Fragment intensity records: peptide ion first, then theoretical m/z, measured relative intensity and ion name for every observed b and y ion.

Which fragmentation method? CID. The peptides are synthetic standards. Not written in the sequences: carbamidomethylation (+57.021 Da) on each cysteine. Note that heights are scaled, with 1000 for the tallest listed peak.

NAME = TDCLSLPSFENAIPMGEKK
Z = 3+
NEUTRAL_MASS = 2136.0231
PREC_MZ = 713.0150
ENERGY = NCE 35
Peak m/z	INTENSITY	annotation
217.082	26	b2
231.140	2	y4(2+)
275.208	12	y2
345.186	10	y6(2+)
377.113	90	b3
401.728	3	y7(2+)
404.250	5	y3
437.247	11	y8(2+)
461.272	13	y4
490.197	51	b4
494.268	15	y9(2+)
577.229	37	b5
592.312	21	y5
632.324	14	y11(2+)
675.840	40	y12(2+)
689.365	111	y6
690.313	103	b6
724.366	360	y13(2+)
780.908	207	y14(2+)
787.365	3	b7
802.449	18	y7
824.424	1000	y15(2+)
873.486	11	y8
874.398	17	b8
880.966	425	y16(2+)
960.982	417	y17(2+)
987.529	16	y9
995.966	13	b18(2+)
1018.495	19	y18(2+)
1021.466	5	b9
1116.572	3	y10
1150.509	6	b10
1263.640	1	y11
1264.551	3	b11
1335.589	11	b12
1350.672	1	y12
1447.725	1	y13
1448.673	8	b13

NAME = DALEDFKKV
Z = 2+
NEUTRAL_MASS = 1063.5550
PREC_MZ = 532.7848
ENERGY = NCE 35
Peak m/z	INTENSITY	annotation
187.071	242	b2
246.181	186	y2
261.176	6	y4(2+)
300.155	213	b3
374.276	100	y3
383.211	19	y6(2+)
410.198	14	b7(2+)
429.198	89	b4
439.753	908	y7(2+)
474.245	96	b8(2+)
475.271	1000	y8(2+)
521.345	295	y4
544.225	64	b5
636.372	429	y5
691.293	183	b6
765.414	615	y6
819.388	71	b7
878.498	157	y7
947.483	100	b8
949.535	11	y8

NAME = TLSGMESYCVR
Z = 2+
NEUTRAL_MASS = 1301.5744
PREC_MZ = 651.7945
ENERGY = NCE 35
Peak m/z	INTENSITY	annotation
215.139	130	b2
274.187	100	y2
302.171	73	b3
359.193	81	b4
407.182	31	y6(2+)
434.218	214	y3
490.233	157	b5
501.213	53	y8(2+)
544.729	828	y9(2+)
597.281	301	y4
601.271	226	y10(2+)
619.276	388	b6
684.313	350	y5
706.308	86	b7
813.356	649	y6
869.371	37	b8
944.396	168	y7
1001.418	365	y8
1029.402	32	b9
1088.450	1000	y9
1128.470	144	b10

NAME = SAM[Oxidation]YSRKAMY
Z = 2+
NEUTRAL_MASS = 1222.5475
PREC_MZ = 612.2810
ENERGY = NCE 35
Peak m/z	INTENSITY	annotation
182.081	47	y1
306.112	92	b3
313.122	187	y2
378.197	11	y6(2+)
384.159	51	y3
420.705	66	b7(2+)
456.224	375	b8(2+)
459.729	73	y7(2+)
469.175	50	b4
512.254	363	y4
521.744	1000	b9(2+)
533.246	593	y8(2+)
556.207	68	b5
568.765	133	y9(2+)
668.355	80	y5
712.308	83	b6
755.387	234	y6
840.403	303	b7
911.440	397	b8
918.450	287	y7
1042.481	39	b9
1065.486	41	y8
1136.523	2	y9